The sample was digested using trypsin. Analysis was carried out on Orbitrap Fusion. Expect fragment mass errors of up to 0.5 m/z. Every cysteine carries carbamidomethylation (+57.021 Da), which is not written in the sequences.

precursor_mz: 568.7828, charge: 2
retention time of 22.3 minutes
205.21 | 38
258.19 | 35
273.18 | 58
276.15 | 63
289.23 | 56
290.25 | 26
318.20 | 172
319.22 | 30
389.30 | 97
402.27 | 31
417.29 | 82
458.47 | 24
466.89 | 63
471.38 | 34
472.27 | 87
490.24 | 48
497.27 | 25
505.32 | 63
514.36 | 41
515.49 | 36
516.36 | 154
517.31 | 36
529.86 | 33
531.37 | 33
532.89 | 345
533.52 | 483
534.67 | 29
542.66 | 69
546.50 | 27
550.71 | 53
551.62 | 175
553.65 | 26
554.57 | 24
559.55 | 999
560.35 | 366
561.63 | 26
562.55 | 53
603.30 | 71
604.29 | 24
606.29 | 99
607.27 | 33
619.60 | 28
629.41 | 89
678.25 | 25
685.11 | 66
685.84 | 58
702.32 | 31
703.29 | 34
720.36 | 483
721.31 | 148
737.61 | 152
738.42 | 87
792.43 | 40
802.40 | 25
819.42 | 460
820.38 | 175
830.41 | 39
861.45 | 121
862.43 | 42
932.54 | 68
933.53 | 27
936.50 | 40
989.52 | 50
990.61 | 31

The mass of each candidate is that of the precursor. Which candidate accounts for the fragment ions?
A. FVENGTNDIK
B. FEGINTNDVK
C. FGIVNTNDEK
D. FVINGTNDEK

Which one? C, FGIVNTNDEK.

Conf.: confident
Interpreted peaks: 559.55 = precursor-H2O^2; 720.36 = y6; 819.42 = y7; 820.38 = y7+i; 318.20 = b3; 721.31 = y6+i; 861.45 = b8; 606.29 = y5; 389.30 = a4; 417.29 = b4; 932.54 = y8; 505.32 = y4; 276.15 = y2; 989.52 = y9; 862.43 = b8+i; 514.36 = b5-NH3; 205.21 = b2; 258.19 = y2-H2O; 703.29 = y6-NH3; 531.37 = b5; 607.27 = y5+i; 702.32 = y6-H2O; 933.53 = y8+i; 802.40 = y7-NH3